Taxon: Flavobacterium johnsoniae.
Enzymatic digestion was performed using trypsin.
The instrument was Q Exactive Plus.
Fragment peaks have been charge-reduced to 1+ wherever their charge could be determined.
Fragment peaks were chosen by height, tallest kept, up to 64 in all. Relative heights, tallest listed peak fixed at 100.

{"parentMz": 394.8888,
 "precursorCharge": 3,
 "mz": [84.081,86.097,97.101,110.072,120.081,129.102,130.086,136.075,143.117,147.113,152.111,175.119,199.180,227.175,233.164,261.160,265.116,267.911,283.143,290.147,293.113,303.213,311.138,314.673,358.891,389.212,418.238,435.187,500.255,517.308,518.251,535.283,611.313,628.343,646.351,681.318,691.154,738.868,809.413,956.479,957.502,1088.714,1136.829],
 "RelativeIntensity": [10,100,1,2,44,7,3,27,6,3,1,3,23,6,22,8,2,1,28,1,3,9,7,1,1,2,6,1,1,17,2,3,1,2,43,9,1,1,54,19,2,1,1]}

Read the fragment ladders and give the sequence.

Precursor m/z 394.8888, charge 3+, neutral mass 1181.645 Da.

From the C-terminus, the y series, with water plus one proton (19.018) as its origin:
y1 147.113: +128.095 = K
y2 303.213: +156.100 = R
y3 418.238: +115.025 = D
y4 517.308: +99.070 = V
y5 646.351: +129.043 = E
y6 809.413: +163.062 = Y
y7 956.479: +147.066 = F
From the final y ion to the full peptide (MH+): 226.17 = a gap consistent with L/I + L/I

Sequence with mass gaps: [226.17]FYEVDRK.

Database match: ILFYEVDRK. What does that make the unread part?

IL weighs 226.168, for the gap of 226.17.
The peptide's calculated mass is 1181.644 Da.

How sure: 99%
Fragment assignments:
86.097,imm. L/I
809.413,y6
120.081,imm. F
646.351,y5
283.143,int FY-CO
136.075,imm. Y
199.180,a2
233.164,int LF-CO
956.479,y7
517.308,y4
84.081,imm. K-NH3
303.213,y2
261.160,int LF
311.138,int FY
129.102,y1-H2O
418.238,y3
227.175,b2
130.086,y1-NH3
535.283,y8^2
147.113,y1
293.113,int YE
265.116,int YE-CO
628.343,y5-H2O
389.212,precursor-NH3^3
314.673,y5-H2O^2
152.111,y2^2